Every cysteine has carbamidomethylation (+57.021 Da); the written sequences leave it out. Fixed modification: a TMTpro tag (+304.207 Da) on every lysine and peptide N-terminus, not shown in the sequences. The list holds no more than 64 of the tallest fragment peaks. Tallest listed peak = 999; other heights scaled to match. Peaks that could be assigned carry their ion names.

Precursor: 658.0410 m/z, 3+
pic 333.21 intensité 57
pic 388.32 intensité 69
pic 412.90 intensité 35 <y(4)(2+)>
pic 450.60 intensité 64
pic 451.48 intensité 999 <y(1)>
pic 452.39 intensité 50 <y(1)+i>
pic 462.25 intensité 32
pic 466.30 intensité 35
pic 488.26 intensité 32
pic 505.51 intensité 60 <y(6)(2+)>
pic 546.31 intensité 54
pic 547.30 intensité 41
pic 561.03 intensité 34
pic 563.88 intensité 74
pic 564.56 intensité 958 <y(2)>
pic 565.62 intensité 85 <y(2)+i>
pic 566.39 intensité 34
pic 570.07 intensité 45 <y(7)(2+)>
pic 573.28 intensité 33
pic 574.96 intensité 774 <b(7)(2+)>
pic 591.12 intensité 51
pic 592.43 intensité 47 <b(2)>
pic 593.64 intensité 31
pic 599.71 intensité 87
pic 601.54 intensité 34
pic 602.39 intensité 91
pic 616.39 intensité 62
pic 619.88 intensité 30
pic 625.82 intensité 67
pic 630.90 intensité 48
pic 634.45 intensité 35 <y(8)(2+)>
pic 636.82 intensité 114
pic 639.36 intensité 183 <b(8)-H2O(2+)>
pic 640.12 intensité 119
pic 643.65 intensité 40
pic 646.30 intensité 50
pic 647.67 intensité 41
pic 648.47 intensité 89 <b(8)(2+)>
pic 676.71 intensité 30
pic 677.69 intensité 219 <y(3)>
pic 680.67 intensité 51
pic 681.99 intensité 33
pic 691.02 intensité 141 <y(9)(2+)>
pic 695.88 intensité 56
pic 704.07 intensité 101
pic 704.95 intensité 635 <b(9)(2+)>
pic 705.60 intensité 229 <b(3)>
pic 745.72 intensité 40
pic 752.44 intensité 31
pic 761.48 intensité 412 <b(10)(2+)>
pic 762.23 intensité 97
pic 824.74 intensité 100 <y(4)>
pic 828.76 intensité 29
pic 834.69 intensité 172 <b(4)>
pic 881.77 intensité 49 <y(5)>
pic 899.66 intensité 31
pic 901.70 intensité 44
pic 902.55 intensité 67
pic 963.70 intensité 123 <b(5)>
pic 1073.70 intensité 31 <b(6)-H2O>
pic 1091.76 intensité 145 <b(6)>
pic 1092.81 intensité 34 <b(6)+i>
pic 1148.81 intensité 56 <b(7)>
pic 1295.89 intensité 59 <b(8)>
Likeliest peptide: TWLEEQGM[Oxidation]ILK
Conf.: 99%
Modifications: oxidation on M8
Chemical formula: C77[13C]14H148N16[15N]4O25S
Mass error: +0.8 ppm
Source protein: DNA ligase 1 (LIG1, P18858)
Protein positions: 494-504
Species: Homo sapiens
Order taken from the database: T1-W2

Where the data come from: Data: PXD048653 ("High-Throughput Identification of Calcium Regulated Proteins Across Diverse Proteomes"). Sample: Homo sapiens. Conditions of this sample: strain: HEK293T; material: cell lysate, soluble fraction after heating; treatment: thermal gradient 42-62 °C (PISA). Proteolysis was carried out with trypsin. Spectra were acquired by CID fragmentation; the instrument was Orbitrap Eclipse. The fragment scans are low resolution (about ±0.5 m/z).